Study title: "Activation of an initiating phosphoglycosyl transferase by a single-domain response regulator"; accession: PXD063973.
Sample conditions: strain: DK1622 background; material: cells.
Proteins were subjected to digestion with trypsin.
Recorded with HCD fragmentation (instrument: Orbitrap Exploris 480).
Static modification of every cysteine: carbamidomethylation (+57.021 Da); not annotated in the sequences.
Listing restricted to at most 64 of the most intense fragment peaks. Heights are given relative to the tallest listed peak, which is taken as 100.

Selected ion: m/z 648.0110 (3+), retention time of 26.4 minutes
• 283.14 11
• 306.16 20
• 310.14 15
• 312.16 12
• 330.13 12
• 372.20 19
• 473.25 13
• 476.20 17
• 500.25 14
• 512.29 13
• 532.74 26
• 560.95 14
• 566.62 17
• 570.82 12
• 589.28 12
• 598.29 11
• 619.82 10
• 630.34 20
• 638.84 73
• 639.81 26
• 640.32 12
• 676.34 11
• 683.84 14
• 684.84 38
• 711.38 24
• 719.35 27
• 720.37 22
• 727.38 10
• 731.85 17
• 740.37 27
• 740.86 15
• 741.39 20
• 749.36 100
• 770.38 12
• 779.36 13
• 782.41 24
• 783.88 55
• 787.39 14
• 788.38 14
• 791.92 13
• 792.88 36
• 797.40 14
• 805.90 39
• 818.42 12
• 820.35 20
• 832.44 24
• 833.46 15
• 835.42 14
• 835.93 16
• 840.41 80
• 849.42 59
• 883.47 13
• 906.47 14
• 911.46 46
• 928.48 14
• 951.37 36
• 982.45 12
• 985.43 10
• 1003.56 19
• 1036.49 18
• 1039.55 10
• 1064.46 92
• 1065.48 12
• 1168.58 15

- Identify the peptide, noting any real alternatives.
  TGGRPELAEKEEAEISIL
Assignment confidence: almost certain, 99%

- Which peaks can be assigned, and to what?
  749.36 (b14^2), 840.41 (b16-H2O^2), 849.42 (b16^2), 911.46 (b9), 805.90 (b15^2), 684.84 (b13^2), 782.41 (b8), 711.38 (b7), 372.20 (b4), 883.47 (y16-H2O^2), 330.13 (int EEA), 598.29 (b6), 1039.55 (b10)

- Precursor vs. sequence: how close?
  With a calculated m/z of 648.0091, the error comes to +2.9 ppm.

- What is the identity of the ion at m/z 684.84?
  m/z 684.84 corresponds to b13^2, i.e. the first 13 residues (TGGRPELAEKEEA), charge 2+.